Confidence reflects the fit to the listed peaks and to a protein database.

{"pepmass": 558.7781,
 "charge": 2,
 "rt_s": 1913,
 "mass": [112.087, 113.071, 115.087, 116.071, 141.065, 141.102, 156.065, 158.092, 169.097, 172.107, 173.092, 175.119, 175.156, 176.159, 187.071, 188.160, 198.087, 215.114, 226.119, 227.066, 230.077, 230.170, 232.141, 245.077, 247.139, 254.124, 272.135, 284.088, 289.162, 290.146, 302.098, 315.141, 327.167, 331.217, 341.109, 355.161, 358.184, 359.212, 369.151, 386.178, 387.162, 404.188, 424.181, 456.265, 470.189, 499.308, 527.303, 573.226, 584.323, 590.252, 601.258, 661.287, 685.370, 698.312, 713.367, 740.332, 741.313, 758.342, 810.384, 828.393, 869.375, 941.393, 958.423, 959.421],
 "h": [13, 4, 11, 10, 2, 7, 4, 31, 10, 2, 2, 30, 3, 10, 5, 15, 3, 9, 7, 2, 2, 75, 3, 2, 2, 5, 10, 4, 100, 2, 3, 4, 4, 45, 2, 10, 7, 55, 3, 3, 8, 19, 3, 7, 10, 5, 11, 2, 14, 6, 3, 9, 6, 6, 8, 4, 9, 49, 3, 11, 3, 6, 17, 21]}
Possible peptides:
* (+229.16)-EPAGEN(+0.98)GGR (99%)
Modified residues: a TMT 6/10/11-plex tag on the N-terminus and deamidation on N6
Formula: C42[13C]4H74N13[15N]O18
Precursor mass error: +0.6 ppm
Explained intensity: 80%
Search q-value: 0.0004
Taxon: Homo sapiens
Neutral mass: 1115.542 Da
Fragment ions: imm. R-NH3 112.087, internal PA-CO 141.102, y1-NH3 158.092, internal PA 169.097, y1 175.119, internal GE 187.071, y2-NH3 215.114, internal PAG 226.119, internal EN(+0.98)-H2O 227.066, internal N(+0.98)GG 230.077, tag ion 230.170, y2 232.141, internal EN(+0.98) 245.077, y3-NH3 272.135, internal GEN(+0.98)-H2O 284.088, y3 289.162, internal GEN(+0.98) 302.098, a1 331.217, internal PAGE 355.161, b1 359.212, y4-H2O 386.178, y4-NH3 387.162, y4 404.188, b2 456.265, internal PAGEN(+0.98) 470.189, a3 499.308, b3 527.303, y6-NH3 573.226, b4 584.323, y6 590.252, y7 661.287, a5 685.370, b5 713.367, y8-H2O 740.332, y8-NH3 741.313, y8 758.342, b6-H2O 810.384, b6 828.393

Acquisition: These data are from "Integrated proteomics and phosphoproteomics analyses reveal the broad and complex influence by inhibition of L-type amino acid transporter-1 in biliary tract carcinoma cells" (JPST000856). This one is from Homo sapiens. Protein cleavage by trypsin. Which instrument? Q Exactive.